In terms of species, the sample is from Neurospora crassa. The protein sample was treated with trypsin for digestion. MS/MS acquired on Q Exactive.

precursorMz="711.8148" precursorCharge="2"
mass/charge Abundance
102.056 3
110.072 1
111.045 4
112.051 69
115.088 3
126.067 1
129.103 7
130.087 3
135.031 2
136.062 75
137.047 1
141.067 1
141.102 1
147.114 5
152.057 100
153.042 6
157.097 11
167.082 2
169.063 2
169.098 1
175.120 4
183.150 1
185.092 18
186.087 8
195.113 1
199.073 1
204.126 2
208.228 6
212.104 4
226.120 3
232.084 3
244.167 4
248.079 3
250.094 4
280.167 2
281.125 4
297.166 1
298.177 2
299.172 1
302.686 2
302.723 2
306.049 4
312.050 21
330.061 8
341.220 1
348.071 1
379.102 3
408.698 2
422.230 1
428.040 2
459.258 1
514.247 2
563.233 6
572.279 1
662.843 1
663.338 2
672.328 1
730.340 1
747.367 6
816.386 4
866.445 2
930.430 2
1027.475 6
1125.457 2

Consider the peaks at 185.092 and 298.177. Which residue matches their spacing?
They sit 113.085 apart, and that matches leucine or isoleucine (L/I) (residue mass 113.084).

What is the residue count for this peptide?
A total of 13 residues.

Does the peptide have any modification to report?
Yes. On the peptide: phosphorylation on S6.

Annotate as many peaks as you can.
y1+ +K 147.114 | y4+ +SST 422.230 | y7+ +PNN 747.367 | y10+ +PNS(ph) 1125.457 | y10++ 563.233 | b2+ +SP 185.092 | b3+ +I 298.177 | y1-H2O+ 129.103 | y1-NH3+ 130.087 | y7-NH3+ 730.340 | y8-H3PO4+ 816.386 | y8-H3PO4++ 408.698 | y9-H3PO4+ 930.430 | y10-H3PO4+ 1027.475 | y10-H3PO4++ 514.247 | b2-H2O+ 167.082 | b3-H2O+ 280.167 | a2+ 157.097

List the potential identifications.
#1 SPIPNS(ph)PNNSSTK (99%)

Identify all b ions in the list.
b2 and b3.

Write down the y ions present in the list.
y1, y4, y7 and y10.